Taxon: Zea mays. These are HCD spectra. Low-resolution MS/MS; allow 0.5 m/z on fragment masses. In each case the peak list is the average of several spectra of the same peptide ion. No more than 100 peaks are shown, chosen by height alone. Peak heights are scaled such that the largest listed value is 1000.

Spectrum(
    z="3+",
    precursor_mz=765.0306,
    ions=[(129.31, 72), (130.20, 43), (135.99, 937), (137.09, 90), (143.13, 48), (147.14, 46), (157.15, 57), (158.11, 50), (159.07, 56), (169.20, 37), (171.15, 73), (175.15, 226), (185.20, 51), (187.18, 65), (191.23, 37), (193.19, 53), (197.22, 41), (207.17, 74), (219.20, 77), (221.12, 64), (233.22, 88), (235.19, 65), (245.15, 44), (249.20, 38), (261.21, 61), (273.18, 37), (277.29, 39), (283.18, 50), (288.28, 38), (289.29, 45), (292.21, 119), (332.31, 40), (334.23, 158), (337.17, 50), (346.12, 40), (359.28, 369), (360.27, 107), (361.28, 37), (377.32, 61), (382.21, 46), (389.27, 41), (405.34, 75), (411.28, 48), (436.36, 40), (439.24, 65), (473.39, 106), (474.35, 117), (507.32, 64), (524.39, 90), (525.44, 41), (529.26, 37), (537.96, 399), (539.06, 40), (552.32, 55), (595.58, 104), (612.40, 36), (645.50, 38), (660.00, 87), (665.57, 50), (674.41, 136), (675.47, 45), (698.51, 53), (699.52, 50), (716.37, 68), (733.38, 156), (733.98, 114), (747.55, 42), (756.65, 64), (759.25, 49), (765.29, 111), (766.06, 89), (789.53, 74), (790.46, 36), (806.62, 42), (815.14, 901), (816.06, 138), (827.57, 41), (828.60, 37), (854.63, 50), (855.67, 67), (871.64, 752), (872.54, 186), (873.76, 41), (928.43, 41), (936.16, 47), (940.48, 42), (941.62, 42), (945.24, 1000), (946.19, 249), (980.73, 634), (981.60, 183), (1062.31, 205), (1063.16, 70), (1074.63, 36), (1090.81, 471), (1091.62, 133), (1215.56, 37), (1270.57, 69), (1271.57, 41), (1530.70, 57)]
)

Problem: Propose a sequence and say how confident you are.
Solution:
#1 LGYAFIYFEDERDAEDAIR, firm

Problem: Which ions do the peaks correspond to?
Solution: immonium Y 135.99; a2 143.13; y1-H2O 157.15; b2 171.15; y1 175.15; y2 288.28; b3 334.23; y3 359.28; y3 iso1 360.27; b4 405.34; y8^2 473.39; y4 474.35; a5 524.39; y9^2 537.96; b5 552.32; y10^2 595.58; y11^2 660.00; y6 674.41; y6 iso1 675.47; y12^2 733.38; y7 789.53; y7 iso1 790.46; y13^2 815.14; y14^2 871.64; y15^2 945.24; y16^2 980.73; y17^2 1062.31; y9 1074.63; y18^2 1090.81

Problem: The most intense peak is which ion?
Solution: m/z 945.24 is labelled y15^2, which refers to the last 15 residues (FIYFEDERDAEDAIR), charge 2+.